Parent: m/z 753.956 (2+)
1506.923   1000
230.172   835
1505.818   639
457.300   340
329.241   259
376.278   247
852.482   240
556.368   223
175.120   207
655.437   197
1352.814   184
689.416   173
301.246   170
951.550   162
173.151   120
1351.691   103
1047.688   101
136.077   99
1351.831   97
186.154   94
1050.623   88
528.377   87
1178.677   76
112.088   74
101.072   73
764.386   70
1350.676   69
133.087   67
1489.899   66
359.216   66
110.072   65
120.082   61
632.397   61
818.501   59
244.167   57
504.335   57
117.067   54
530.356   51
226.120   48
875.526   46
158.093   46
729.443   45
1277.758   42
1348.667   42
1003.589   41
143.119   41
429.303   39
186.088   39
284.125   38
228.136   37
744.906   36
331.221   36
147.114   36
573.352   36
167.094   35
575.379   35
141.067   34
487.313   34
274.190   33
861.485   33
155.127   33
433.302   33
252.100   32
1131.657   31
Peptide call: [TMT6plex]-VQVVYGGAQK[TMT6plex] [99%]
Backbone bonds with an ion: 9 of 9; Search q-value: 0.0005; Source protein: Phosphoserine aminotransferase (serC, Q0KDI3); Organism: Cupriavidus necator
Annotation: cleaved tag 230.172, b2 457.300, b1 329.241, y1 376.278, y6 852.482, b3 556.368, b4 655.437, y5 689.416, a1 301.246, y7 951.550, imm. Y 136.077, y8 1050.623, a3 528.377, y9 1178.677, imm. Q 101.072, y4 632.397, b5 818.501, y2 504.335, b6 875.526, b8 1003.589, a2 429.303, int(GGA) 186.088, y3 575.379, y2-NH3 487.313, b9 1131.657

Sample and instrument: Source species: Cupriavidus necator H16. Conditions of this sample: strain: H16; material: cells. Proteins were subjected to digestion with trypsin. The mass spectrometer was Q Exactive. Charge deconvolution was applied to those fragments whose charge was readable.